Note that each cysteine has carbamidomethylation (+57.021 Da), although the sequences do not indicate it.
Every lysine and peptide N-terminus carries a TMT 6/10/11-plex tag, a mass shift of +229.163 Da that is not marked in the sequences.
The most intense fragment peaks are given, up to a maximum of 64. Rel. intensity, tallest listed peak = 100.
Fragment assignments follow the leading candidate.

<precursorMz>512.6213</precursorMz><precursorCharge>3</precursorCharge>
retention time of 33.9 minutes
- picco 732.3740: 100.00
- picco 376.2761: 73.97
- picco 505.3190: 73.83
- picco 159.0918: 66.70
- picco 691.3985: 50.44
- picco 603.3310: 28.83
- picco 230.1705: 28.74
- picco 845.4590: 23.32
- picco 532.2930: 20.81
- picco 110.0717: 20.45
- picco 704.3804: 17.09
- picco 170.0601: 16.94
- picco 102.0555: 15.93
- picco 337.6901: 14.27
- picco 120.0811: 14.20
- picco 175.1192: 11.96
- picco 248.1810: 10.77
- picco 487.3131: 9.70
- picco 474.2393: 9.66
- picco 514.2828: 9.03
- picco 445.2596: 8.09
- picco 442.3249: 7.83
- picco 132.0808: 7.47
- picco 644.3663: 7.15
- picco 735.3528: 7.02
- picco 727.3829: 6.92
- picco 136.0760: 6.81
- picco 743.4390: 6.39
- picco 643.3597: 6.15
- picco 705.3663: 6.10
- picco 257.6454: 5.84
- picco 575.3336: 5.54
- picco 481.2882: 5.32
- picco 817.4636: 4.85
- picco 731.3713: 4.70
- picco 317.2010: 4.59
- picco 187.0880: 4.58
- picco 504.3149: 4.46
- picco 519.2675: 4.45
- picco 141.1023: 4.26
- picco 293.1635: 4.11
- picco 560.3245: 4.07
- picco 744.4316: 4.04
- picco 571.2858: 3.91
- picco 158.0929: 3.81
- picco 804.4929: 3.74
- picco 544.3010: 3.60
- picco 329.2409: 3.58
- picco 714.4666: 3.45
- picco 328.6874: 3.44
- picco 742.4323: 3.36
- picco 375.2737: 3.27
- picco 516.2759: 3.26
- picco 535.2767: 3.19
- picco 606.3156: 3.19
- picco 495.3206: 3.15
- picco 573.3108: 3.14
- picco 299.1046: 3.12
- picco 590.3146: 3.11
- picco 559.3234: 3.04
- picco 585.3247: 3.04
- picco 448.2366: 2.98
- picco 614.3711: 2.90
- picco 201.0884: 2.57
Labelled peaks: 102.0555 imm(E); 159.0918 imm(W); 201.0884 int. AE; 230.1705 intact tag; 317.2010 b1; 337.6901 y3-NH3++; 376.2761 y1; 445.2596 b2; 487.3131 y2-H2O; 505.3190 y2; 514.2828 b3-H2O; 532.2930 b3; 575.3336 a4; 585.3247 b4-H2O; 603.3310 b4; 691.3985 y3; 704.3804 a5; 732.3740 b5; 817.4636 a6; 845.4590 b6
Likeliest peptide: SQSAEIWEK (99%)
Molecular formula: C63[13C]8H112N14[15N]2O21
Calculated monoisotopic mass: 1534.8397 Da
Precursor error: +1.5 ppm
Bonds covered: 8 of 8
Taxon: Rattus norvegicus
Residues the ladder does not order: none

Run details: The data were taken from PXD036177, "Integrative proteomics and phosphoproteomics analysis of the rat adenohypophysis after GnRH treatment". The sample under study is from Rattus norvegicus. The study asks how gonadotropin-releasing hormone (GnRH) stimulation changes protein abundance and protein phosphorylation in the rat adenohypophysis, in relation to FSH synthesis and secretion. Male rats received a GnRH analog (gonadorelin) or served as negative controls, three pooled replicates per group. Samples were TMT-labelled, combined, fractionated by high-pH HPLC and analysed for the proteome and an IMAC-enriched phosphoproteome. The sample: material: adenohypophysis; multiplexed conditions: negative control and GnRH (gonadorelin) treated. Protease for the digest: trypsin. Instrument: Q Exactive HF (fragmentation by HCD).